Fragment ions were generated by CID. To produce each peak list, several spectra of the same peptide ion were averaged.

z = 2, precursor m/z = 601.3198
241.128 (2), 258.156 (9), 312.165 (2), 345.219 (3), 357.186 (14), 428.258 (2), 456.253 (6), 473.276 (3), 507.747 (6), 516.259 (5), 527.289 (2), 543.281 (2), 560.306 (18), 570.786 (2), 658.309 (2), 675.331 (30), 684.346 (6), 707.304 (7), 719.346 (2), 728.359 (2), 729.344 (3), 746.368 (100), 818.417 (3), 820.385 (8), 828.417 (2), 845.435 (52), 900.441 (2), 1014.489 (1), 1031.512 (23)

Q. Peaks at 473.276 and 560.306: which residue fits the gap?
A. The spacing of 87.030 matches serine (S), whose residue mass is 87.032.

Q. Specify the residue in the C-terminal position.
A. Arginine (R).

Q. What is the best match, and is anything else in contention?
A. AVWVADSQGLR [very strong, 99%]

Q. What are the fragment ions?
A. {"y7": 746.368, "y8": 845.435, "y6": 675.331, "y9": 1031.512, "y5": 560.306, "b3": 357.186, "b4": 456.253, "y9-NH3²⁺": 507.747, "y9²⁺": 516.259, "y3": 345.219, "b7": 729.344, "y4": 473.276, "y5-NH3": 543.281, "y7-H2O": 728.359, "b5": 527.289, "y6-NH3": 658.309, "a4": 428.258, "y9-NH3": 1014.489}

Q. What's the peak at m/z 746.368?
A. Assignment for m/z 746.368: y7, i.e. the last 7 residues (ADSQGLR), charge 1+.

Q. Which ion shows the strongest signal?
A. At m/z 746.368 the ion is y7, which denotes the last 7 residues (ADSQGLR), charge 1+.

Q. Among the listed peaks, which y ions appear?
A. y3, y4, y5, y6, y7, y8 and y9.

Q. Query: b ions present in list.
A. b3, b4, b5 and b7.